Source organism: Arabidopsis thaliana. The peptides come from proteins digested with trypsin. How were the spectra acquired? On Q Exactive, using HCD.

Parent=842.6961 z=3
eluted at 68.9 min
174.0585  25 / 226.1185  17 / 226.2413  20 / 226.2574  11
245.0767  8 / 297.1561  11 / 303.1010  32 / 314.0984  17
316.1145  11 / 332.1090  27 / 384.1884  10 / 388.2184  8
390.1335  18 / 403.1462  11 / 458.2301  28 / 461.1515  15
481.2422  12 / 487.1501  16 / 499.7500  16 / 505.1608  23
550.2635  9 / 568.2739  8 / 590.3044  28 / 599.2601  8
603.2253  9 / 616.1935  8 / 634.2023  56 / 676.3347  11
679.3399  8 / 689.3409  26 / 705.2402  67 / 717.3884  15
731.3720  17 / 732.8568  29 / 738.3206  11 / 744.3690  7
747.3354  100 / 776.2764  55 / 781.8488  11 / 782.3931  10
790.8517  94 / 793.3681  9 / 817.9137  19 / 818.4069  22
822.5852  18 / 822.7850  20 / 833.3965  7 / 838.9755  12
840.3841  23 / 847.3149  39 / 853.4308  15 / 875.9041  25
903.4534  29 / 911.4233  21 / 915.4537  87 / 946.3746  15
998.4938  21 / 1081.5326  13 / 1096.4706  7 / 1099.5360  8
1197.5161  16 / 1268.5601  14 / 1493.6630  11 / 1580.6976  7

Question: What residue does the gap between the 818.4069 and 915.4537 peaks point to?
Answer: gap=97.0468; residue=proline (P); residue mass=97.0528

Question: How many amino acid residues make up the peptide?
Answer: Its length is 26 residues.

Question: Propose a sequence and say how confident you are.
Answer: [+42.0106]-MESDEAAAVSPQATT[+79.9663]PSGGTGASGPK (99%)

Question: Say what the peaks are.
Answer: b1 (174.0585), int(PQ) (226.1185), int(DE) (245.0767), int(PQA) (297.1561), b2 (303.1010), int(ESD-H2O) (314.0984), int(DEA) (316.1145), int(ESD) (332.1090), int(SPQA) (384.1884), y4 (388.2184), b3 (390.1335), int(SDEA) (403.1462), y11^2+ (458.2301), int(ESDE) (461.1515), b4-H2O (487.1501), y12-H3PO4^2+ (499.7500), b4 (505.1608), y13^2+ (599.2601), b5-H2O (616.1935), b5 (634.2023), b6 (705.2402), y9 (731.3720), y16^2+ (747.3354), b7 (776.2764), y17-H2O^2+ (781.8488), y17^2+ (790.8517), y10 (818.4069), y18^2+ (840.3841), b8 (847.3149), y19^2+ (875.9041), y20^2+ (911.4233), y11 (915.4537), b9 (946.3746), y12-H3PO4 (998.4938), y12 (1096.4706), y13-H3PO4 (1099.5360), y13 (1197.5161), y14 (1268.5601), y16 (1493.6630), y17 (1580.6976)

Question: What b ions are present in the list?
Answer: b1, b2, b3, b4, b5, b6, b7, b8 and b9.